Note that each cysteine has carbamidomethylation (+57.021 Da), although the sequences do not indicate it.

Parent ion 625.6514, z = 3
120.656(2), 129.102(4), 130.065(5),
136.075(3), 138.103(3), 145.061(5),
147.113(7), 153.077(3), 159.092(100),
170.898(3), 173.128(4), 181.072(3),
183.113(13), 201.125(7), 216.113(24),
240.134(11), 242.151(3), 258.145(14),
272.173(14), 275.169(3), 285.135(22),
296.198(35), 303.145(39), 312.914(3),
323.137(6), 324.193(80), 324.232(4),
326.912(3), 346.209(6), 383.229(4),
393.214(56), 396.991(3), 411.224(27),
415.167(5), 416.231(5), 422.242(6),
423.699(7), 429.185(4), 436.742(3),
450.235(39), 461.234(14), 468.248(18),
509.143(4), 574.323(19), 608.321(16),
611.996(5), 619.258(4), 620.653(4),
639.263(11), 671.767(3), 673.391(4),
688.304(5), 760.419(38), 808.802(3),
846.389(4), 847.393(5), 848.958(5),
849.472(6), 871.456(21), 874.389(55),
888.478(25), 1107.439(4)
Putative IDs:
#1 VSHYSNWIQSVIDAQK | secure, 99%
Formula: C84H127N23O26; Monoisotopic mass: 1873.9323 Da; Mass error: +0.1 ppm; Explained intensity: 38%; Bonds covered: 10 of 15; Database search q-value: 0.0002; Protein: Kallikrein-6-like isoform X1 (LOC113500559, A0A7E5W926); Location: 286-301; Observed mass: 1873.932 Da; Order not fixed by the main ion series: V1-N6
Identified fragments: 159.092 W immonium; 874.389 b7; 760.419 y7; 888.478 y8; 871.456 y8-17; 574.323 y5; 258.145 y2-17; 461.234 y4; 147.113 y1; 346.209 y3; 688.304 b6; 673.391 y6; 846.389 a7; 129.102 y1-18; 429.185 b7-17(2+); 275.169 y2; 136.075 Y immonium

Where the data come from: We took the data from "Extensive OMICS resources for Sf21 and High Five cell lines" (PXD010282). The study's record names Spodoptera frugiperda and Trichoplusia ni. Experimental condition: strain: High Five; material: cells; extract: tryptic peptides, high pH reversed-phase prefractionated; method: MaxQuant Andromeda peak list, HCD FTMS. The proteins were cleaved with trypsin. Fragment m/z values are singly charged equivalents where a charge could be assigned, and as recorded otherwise.